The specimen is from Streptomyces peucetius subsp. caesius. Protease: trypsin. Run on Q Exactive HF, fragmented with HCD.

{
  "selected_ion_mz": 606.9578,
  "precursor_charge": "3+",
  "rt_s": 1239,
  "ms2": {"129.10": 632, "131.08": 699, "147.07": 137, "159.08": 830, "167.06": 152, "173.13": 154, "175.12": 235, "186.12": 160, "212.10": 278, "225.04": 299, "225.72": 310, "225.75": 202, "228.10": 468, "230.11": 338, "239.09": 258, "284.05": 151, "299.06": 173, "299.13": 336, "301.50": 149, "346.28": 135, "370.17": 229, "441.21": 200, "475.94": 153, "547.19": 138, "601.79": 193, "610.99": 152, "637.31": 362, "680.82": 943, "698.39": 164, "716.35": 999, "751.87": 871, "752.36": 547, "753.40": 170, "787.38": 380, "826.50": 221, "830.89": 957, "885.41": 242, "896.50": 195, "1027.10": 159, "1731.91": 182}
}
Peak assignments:
* 175.12 = y1 +R
* 601.79 = y11++
* 637.31 = y12++ +A
* 680.82 = y13++ +S
* 716.35 = y14++ +A
* 751.87 = y15++ +A
* 787.38 = y16++ +A
* 830.89 = y17++ +S
* 159.08 = b2 +SA
* 885.41 = y7-NH3
* 228.10 = b3-H2O
* 299.13 = b4-H2O
* 370.17 = b5-H2O
* 441.21 = b6-H2O
* 131.08 = a2
* 212.10 = int ASA-H2O
* 230.11 = int ASA
Candidates, best first:
  SASAAASAASAAPERESER [90%]
Calculated monoisotopic mass: 1817.8504 Da
Precursor error: +0.7 ppm
Matched intensity: 63%
Bonds covered: 8 of 18
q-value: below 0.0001
Precursor neutral mass: 1817.852 Da
Stretches of unproven order: S1-A2, A9-E18